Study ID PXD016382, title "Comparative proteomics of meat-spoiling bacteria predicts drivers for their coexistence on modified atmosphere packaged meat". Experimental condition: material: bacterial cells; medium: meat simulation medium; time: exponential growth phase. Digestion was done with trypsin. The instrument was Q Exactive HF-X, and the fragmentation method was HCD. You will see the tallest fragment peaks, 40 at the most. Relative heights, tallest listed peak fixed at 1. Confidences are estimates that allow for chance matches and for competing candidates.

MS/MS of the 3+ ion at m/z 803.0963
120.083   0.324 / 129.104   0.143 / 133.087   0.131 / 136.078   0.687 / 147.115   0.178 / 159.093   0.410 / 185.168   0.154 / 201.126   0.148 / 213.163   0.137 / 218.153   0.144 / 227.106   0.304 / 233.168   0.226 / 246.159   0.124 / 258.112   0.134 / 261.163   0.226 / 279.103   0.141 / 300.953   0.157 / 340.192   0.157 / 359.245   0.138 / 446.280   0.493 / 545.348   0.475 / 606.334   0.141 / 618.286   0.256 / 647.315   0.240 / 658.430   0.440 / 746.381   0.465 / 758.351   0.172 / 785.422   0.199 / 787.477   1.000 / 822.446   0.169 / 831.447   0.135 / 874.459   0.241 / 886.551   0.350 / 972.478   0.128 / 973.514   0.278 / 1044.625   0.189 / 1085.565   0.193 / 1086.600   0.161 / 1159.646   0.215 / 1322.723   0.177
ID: LFEQEVPEIYDGTVEIVSIAR
Conf.: confident, 99%
Modifications: none | Formula: C109H171N25O36 | Matched intensity: 77% | Backbone bonds with an ion: 14 of 20 | Observed mass: 2406.267 Da
Peak labels: [(246.159, "y2"), (359.245, "y3"), (446.280, "y4"), (545.348, "y5"), (658.430, "y6"), (787.477, "y7"), (886.551, "y8"), (1044.625, "y10"), (1159.646, "y11"), (1322.723, "y12"), (831.447, "y15(2+)"), (261.163, "b2"), (647.315, "b5"), (746.381, "b6"), (972.478, "b8"), (1085.565, "b9"), (822.446, "y15-18(2+)"), (233.168, "a2"), (185.168, "int(IV-28)"), (201.126, "int(TV)"), (213.163, "int(IV)"), (227.106, "int(PE)"), (258.112, "int(EQ)"), (279.103, "int(YD)"), (340.192, "int(PEI)"), (618.286, "int(PEIYD)"), (120.083, "imm F"), (136.078, "imm Y")]